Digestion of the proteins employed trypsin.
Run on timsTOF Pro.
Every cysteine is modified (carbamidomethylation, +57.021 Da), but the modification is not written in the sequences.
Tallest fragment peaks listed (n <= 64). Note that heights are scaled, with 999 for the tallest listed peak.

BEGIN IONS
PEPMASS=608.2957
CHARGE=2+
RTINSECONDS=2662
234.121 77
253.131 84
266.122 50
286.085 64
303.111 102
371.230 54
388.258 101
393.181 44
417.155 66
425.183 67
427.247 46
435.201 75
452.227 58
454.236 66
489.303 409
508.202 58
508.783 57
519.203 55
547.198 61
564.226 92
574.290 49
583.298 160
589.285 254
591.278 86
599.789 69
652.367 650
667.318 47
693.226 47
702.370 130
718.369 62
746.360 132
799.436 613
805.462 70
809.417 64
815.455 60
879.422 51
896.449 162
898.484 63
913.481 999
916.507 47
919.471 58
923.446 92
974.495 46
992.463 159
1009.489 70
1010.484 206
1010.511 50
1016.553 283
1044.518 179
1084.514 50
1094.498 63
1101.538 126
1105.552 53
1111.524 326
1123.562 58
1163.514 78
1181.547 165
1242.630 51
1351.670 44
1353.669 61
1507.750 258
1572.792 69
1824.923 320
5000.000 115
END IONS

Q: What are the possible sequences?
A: NGMNFYTQLK
Reliability: almost certain, 99%

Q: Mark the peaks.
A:
m/z 388.258: y3
m/z 489.303: y4
m/z 652.367: y5
m/z 799.436: y6
m/z 913.481: y7
m/z 1044.518: y8
m/z 1101.538: y9
m/z 303.111: b3
m/z 417.155: b4
m/z 564.226: b5
m/z 371.230: y3-NH3
m/z 896.449: y7-NH3
m/z 1084.514: y9-NH3
m/z 286.085: b3-NH3
m/z 547.198: b5-NH3
m/z 599.789: prec-NH3++
m/z 425.183: NFY internal

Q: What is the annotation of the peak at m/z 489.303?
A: Peak m/z 489.303 -> y4: the last 4 residues (TQLK), charge 1+.